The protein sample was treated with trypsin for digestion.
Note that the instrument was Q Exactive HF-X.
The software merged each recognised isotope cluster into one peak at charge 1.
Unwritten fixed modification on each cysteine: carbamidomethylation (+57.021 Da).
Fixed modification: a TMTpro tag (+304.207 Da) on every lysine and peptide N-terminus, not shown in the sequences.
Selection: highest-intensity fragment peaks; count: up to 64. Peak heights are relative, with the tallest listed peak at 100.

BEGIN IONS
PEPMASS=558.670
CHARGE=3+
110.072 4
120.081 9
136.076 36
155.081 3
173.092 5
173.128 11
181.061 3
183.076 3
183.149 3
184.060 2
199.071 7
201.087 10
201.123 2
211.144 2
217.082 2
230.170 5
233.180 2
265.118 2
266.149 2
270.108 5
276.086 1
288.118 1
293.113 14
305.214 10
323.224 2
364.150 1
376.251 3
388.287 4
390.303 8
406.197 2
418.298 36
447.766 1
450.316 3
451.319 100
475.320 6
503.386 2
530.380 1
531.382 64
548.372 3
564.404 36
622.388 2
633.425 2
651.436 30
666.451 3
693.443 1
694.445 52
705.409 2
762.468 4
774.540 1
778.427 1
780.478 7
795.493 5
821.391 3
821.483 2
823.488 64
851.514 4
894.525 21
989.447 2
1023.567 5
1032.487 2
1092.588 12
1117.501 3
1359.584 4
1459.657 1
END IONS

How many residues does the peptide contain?
9 residues in total.

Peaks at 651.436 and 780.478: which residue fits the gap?
Delta = 129.042; match: glutamate (E) (residue mass 129.043).

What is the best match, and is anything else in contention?
IIYEAESLK (99%)

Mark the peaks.
451.319 -> y1, 823.488 -> b4, 531.382 -> b2, 694.445 -> b3, 136.076 -> immonium Y, 564.404 -> y2, 418.298 -> b1, 651.436 -> y3, 894.525 -> b5, 293.113 -> internal YE, 1092.588 -> b7-18, 173.128 -> internal SL-28, 305.214 -> intact tag, 201.087 -> internal EA, 390.303 -> a1, 780.478 -> y4, 199.071 -> internal ES-18, 270.108 -> internal AES-18, 795.493 -> a4, 1023.567 -> b6, 173.092 -> internal EA-28, 762.468 -> y4-18, 851.514 -> y5, 666.451 -> a3, 183.076 -> internal EA-18, 201.123 -> internal SL, 265.118 -> internal YE-28, 633.425 -> y3-18, 217.082 -> internal ES, 406.197 -> internal IYE, 503.386 -> a2, 288.118 -> internal AES, 364.150 -> internal YEA